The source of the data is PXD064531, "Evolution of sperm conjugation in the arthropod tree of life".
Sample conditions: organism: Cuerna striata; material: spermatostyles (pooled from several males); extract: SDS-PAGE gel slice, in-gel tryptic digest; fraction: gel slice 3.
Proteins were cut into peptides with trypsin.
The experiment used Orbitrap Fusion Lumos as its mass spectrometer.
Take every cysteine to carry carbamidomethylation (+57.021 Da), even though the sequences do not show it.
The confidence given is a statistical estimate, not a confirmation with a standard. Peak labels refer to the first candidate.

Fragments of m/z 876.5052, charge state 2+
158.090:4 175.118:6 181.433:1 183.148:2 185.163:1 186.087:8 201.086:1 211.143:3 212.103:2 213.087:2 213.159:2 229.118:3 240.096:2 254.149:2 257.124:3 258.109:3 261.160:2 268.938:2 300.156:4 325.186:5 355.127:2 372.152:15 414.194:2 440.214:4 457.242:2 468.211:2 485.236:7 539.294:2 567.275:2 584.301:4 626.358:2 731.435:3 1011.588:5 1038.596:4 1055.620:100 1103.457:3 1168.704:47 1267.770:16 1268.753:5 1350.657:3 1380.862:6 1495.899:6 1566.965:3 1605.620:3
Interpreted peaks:
158.090,a(2)
175.118,y(1)
183.148,int(LP-28)
185.163,int(LV-28)
186.087,b(2)
211.143,int(LP)
212.103,int(PN)
213.159,int(LV)
229.118,int(DL)
240.096,b(3)-17
257.124,b(3)
258.109,int(AAD)
300.156,int(ADL)
325.186,int(LPN)
355.127,b(4)-17
372.152,b(4)
457.242,a(5)
468.211,b(5)-17
485.236,b(5)
567.275,b(6)-17
584.301,b(6)
731.435,y(7)
1038.596,y(10)-17
1055.620,y(10)
1168.704,y(11)
1267.770,y(12)
1380.862,y(13)
1495.899,y(14)
Leading candidate: NAADLVLPNLTTGALLR, probability 99%
Chemical formula: C77H134N22O24
Matched intensity: 86%
Bonds covered: 8 of 16
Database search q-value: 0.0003
Order not fixed by the main ion series: N1-A2, P8-L10, T11-L16